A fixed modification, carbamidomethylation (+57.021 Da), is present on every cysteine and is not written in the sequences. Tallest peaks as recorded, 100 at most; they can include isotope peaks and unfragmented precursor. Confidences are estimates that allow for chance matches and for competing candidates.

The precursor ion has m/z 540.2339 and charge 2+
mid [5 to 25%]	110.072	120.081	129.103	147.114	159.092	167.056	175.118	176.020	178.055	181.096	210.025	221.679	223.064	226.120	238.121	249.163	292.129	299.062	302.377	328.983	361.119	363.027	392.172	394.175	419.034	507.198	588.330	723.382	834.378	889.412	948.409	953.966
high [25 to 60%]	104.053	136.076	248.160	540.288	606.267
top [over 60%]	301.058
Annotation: 175.118 y1 +R, 392.172 y3 +GC, 507.198 y4 +D, 606.267 y5 +V, 834.378 y7 +DL, 361.119 b3 +MND, 104.053 M immonium
Rank 1: MNDLVDGCR, 0.99
Elemental formula: C41H70N14O16S2; Calculated monoisotopic mass: 1078.4536 Da; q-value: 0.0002; Residues the ladder does not order: M1-N2, G7-C8

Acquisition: Protein digestion was performed with trypsin. What were the spectra measured on? Orbitrap Fusion. Fragment m/z values are singly charged equivalents where a charge could be assigned, and as recorded otherwise.